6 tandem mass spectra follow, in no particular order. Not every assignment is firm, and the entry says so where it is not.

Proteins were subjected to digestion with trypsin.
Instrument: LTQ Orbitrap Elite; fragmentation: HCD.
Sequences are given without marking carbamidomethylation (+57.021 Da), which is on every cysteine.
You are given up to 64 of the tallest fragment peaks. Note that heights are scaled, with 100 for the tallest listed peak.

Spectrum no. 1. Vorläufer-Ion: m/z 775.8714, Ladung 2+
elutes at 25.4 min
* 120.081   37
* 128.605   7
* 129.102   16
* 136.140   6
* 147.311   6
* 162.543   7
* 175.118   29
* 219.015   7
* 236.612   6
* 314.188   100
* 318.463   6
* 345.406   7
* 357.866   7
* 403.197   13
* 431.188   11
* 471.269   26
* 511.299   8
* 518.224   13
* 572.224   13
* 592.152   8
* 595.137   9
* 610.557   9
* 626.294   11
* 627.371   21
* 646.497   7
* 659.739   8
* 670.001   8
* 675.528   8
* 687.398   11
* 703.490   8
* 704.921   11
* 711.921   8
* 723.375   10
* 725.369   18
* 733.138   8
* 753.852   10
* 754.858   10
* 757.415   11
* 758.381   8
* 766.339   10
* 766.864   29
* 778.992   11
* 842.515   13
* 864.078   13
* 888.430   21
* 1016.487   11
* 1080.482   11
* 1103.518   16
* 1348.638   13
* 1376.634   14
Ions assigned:
120.081  immonium F
175.118  y1
766.864  precursor-H2O^2
471.269  y4
627.371  y5
888.430  y7-NH3
725.369  y6-NH3
1103.518  y9-NH3
1376.634  b12
1348.638  a12
403.197  a4
518.224  b5
1080.482  b9
1016.487  y8-NH3
431.188  b4
Rank 1: [-17.0265]-QTAFSQYDRPQAR, 85%; or none of these, 15%
Formula: C67H99N21O22
Mass error: +0.6 ppm
Cleavages seen: 5 of 12
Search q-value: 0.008
Residues the ladder does not order: Q1-F4, Q6-D8, P10-A12

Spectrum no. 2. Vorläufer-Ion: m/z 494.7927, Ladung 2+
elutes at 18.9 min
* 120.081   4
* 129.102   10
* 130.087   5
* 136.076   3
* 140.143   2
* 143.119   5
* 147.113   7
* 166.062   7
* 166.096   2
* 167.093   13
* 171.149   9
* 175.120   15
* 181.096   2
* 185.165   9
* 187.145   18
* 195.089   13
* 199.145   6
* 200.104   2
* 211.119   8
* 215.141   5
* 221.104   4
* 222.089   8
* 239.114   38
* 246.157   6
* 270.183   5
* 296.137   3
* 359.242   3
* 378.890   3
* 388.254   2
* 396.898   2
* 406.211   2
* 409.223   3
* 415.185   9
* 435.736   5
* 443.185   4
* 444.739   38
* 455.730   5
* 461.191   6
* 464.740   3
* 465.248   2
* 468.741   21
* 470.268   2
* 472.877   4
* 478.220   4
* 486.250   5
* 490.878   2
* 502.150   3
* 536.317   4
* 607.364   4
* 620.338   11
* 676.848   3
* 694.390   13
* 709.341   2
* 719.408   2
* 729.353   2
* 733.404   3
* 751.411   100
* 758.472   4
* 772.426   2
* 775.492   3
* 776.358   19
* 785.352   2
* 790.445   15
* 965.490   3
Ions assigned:
790.445  y8
175.120  y1
620.338  y6
171.149  a2
199.145  b2
270.183  b3
719.408  y7
Rank 1: VVAVGTTSVR, 55%; or none of these, 45%

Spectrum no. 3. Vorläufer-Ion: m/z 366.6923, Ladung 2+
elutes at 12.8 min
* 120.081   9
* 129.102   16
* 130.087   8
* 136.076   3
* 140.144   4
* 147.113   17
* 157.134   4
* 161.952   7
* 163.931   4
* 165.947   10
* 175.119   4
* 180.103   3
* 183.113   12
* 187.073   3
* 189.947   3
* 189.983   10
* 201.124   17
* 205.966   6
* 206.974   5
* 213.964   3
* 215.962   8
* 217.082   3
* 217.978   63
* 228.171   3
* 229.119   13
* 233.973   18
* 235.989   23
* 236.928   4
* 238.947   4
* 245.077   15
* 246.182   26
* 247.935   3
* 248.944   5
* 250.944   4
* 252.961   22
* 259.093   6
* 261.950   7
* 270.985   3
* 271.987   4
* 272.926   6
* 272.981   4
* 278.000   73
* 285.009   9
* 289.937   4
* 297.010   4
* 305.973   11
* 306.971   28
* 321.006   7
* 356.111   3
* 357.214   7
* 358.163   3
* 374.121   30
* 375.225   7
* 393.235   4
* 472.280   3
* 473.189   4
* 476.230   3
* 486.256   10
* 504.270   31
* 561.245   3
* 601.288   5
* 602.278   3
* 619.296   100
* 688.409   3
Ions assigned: no ion series assigned
Rank 1: unassigned

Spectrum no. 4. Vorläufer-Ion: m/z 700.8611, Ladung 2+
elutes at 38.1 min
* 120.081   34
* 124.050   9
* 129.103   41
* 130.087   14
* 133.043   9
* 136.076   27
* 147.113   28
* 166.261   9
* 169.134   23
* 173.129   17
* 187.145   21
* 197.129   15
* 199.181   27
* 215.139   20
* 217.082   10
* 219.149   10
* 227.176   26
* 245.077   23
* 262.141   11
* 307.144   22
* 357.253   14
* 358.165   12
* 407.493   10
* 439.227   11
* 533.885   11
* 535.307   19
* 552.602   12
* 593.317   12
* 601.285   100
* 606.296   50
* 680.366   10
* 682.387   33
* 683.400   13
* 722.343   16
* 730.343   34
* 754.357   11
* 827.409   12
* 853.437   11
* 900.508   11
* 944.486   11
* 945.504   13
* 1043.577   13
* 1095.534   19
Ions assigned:
129.103  y1-H2O
147.113  y1
245.077  b2
357.253  y3
130.087  y1-NH3
1043.577  y9
358.165  b3
944.486  y8
439.227  b4-H2O
217.082  a2
Rank 1: DEIVEEESLPLK, 85%; or none of these, 15%
Formula: C61H101N13O24
Mass error: -0.4 ppm
Cleavages seen: 5 of 11
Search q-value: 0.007
Residues the ladder does not order: D1-E2, E5-L9, P10-L11

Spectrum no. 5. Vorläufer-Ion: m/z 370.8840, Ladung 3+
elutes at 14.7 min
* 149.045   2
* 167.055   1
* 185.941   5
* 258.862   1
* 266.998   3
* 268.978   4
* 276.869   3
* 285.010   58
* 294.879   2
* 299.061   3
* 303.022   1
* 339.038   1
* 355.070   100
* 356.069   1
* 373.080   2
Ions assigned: no ion series assigned
Rank 1: IRESVTIHR, 25%; or none of these, 75%

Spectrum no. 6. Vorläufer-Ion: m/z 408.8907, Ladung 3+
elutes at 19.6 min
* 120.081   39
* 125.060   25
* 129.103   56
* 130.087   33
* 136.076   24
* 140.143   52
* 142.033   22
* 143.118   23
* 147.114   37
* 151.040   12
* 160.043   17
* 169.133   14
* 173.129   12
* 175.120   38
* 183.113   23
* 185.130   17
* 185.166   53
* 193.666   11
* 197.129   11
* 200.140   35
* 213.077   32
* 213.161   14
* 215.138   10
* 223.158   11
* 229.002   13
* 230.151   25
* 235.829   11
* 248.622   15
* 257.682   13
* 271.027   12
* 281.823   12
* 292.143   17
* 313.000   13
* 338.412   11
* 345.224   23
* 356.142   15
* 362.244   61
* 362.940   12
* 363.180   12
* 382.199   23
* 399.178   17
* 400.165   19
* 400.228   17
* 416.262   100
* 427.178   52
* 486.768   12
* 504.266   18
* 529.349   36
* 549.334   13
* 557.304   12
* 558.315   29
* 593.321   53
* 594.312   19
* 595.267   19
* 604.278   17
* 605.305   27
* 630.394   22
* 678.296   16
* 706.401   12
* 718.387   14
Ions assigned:
416.262  y4
427.178  b4
175.120  y1
529.349  y5
345.224  y3
630.394  y6
595.267  b6
292.143  b3-CH4SO
678.296  b7-H2O
356.142  b3
363.180  b4-CH4SO
Rank 1: HAM[+15.9949]APATIAAVR, 90%
Formula: C52H89N17O15S
Mass error: +4.7 ppm
Cleavages seen: 7 of 11
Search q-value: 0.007
Residues the ladder does not order: H1-M3, P5-A6, A10-V11